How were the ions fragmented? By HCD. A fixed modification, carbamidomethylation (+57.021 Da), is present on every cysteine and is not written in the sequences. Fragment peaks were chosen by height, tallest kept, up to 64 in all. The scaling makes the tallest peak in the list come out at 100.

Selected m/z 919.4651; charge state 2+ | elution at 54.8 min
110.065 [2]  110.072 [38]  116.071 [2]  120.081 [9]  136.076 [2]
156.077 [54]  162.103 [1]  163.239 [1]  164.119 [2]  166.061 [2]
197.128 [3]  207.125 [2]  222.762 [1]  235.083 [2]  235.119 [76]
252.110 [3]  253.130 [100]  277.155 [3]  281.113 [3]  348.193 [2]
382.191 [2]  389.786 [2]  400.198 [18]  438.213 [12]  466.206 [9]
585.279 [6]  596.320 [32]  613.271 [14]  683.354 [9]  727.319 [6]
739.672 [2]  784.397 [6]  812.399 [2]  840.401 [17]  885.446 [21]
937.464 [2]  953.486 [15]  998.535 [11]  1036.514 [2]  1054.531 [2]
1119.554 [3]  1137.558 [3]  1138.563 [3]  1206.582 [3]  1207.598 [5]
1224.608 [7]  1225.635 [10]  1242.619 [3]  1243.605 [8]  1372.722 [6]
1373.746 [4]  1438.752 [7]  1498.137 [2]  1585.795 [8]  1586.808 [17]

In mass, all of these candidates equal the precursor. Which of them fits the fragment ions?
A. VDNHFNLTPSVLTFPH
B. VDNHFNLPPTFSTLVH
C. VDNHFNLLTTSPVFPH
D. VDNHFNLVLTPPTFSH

C, that is, VDNHFNLLTTSPVFPH.

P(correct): 99%
Peak assignments: 253.130 [y2+] | 235.119 [y2-H2O+] | 156.077 [y1+] | 110.072 [Imm-H] | 596.320 [y5+] | 885.446 [y8+] | 400.198 [y3+] | 840.401 [b7+] | 953.486 [b8+] | 613.271 [b5+] | 438.213 [a4+] | 998.535 [y9+] | 1225.635 [y11+] | 120.081 [Imm-F] | 683.354 [y6+] | 466.206 [b4+] | 1585.795 [b14+] | 1438.752 [b13+] | 1224.608 [b11-H2O+] | 784.397 [y7+] | 727.319 [b6+] | 1372.722 [y12+] | 585.279 [a5+] | 1242.619 [b11+] | 1138.563 [b10-NH3+] | 197.128 [int(PV)] | 1137.558 [b10-H2O+] | 252.110 [int(NH)] | 1036.514 [b9-H2O+] | 1054.531 [b9+] | 382.191 [y3-H2O+]